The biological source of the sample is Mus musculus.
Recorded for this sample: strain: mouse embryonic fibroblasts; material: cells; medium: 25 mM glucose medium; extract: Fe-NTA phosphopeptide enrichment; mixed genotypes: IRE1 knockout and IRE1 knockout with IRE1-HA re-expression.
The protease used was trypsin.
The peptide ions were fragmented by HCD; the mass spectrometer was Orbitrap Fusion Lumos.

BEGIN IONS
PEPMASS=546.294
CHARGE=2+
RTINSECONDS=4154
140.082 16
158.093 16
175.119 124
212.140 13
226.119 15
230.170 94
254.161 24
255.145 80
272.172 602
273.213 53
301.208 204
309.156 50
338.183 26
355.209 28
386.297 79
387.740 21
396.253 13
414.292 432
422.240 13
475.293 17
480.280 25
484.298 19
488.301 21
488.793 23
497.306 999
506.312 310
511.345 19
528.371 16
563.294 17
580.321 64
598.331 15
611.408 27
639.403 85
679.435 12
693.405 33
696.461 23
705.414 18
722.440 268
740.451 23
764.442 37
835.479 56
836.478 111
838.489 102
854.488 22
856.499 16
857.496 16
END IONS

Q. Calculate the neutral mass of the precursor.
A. Result 1090.573 Da; calc: (m/z − 1.00728) × 2.

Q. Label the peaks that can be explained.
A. 158.093 [y1-NH3] | 175.119 [y1] | 226.119 [int PQ] | 230.170 [whole tag] | 254.161 [y2-H2O] | 255.145 [y2-NH3] | 272.172 [y2] | 273.213 [a1] | 301.208 [b1] | 355.209 [y3-H3PO4] | 386.297 [a2] | 414.292 [b2] | 497.306 [p-H3PO4++] | 511.345 [b3] | 580.321 [y5-H3PO4] | 611.408 [a4] | 639.403 [b4] | 693.405 [y6-H3PO4] | 722.440 [b5-H3PO4]

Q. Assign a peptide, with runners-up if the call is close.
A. {"[TMT6plex]-ALPQT[Phospho]PR": "confident"}

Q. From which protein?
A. Serine/arginine repetitive matrix protein 2 (Srrm2, Q8BTI8), residues 1444 to 1450.

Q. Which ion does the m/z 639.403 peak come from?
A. m/z 639.403 is b4: the first 4 residues (ALPQ), charge 1+.